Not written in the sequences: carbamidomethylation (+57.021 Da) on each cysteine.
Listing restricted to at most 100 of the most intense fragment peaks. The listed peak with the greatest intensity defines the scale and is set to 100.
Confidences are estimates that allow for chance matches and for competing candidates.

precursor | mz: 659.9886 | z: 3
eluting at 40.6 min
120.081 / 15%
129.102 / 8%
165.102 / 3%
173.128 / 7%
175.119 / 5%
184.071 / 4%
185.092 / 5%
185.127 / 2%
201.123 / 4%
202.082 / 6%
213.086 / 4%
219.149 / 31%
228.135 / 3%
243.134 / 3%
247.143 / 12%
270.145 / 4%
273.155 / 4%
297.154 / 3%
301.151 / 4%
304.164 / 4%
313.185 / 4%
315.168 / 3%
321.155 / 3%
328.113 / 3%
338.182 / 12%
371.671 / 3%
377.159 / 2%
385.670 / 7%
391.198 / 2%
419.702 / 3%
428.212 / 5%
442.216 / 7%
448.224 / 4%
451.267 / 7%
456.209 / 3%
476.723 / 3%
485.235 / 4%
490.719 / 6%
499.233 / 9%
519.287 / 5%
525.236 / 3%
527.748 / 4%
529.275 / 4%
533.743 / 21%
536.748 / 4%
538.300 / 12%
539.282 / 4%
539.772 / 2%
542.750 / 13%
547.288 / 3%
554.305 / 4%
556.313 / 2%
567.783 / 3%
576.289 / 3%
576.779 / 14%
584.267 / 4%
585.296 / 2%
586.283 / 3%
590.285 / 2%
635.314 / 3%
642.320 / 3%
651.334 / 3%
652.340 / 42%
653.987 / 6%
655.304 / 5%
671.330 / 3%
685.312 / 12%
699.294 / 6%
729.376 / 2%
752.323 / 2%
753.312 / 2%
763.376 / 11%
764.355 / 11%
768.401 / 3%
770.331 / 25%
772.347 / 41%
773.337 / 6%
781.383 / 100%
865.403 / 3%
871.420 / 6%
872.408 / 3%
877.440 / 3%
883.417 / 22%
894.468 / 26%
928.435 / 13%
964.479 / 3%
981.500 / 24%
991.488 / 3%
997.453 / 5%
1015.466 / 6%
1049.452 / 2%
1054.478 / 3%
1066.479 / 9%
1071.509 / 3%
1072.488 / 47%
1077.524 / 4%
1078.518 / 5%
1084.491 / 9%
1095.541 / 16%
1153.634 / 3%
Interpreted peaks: 175.119 = y1, 338.182 = y2, 451.267 = y3, 538.300 = y4, 652.340 = y5, 781.383 = y6, 391.198 = y6++, 894.468 = y7, 981.500 = y8, 1095.541 = y9, 213.086 = b2, 328.113 = b3, 456.209 = b4, 584.267 = b5, 699.294 = b6, 770.331 = b7, 385.670 = b7++, 883.417 = b8, 442.216 = b8++, 997.453 = b9, 499.233 = b9++, 1084.491 = b10, 542.750 = b10++, 764.355 = b14++, 321.155 = y2-NH3, 635.314 = y5-NH3, 763.376 = y6-H2O, 877.440 = y7-NH3, 964.479 = y8-NH3, 1077.524 = y9-H2O, 1078.518 = y9-NH3, 752.323 = b7-H2O, 753.312 = b7-NH3, 377.159 = b7-NH3++, 865.403 = b8-H2O, 490.719 = b9-NH3++, 1066.479 = b10-H2O, 533.743 = b10-H2O++, 590.285 = b11-H2O++, 655.304 = b12-NH3++, 185.092 = a2, 428.212 = a4, 653.987 = prec-H2O+++, 173.128 = int. SI-CO, 184.071 = int. NS-H2O, 185.127 = int. AL, 201.123 = int. SI, 202.082 = int. NS, 228.135 = int. LN, 243.134 = int. IE, 297.154 = int. LNS-H2O, 315.168 = int. LNS
Peptide: DPDKQDALNSIENSIYR, probability 0.99
Molecular formula: C83H132N24O32; Monoisotopic mass: 1976.9439 Da; Precursor mass error: +0.0 ppm; Explained intensity: 61%; Bonds covered: 15 of 16; Precursor neutral mass: 1976.944 Da; Residues whose order the peaks leave open: D1-P2

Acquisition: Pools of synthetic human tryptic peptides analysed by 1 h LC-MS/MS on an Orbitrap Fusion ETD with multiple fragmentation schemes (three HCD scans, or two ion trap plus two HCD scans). Experimental condition: run type: standard. The technique used to fragment the peptides was HCD. Material: synthetic peptides.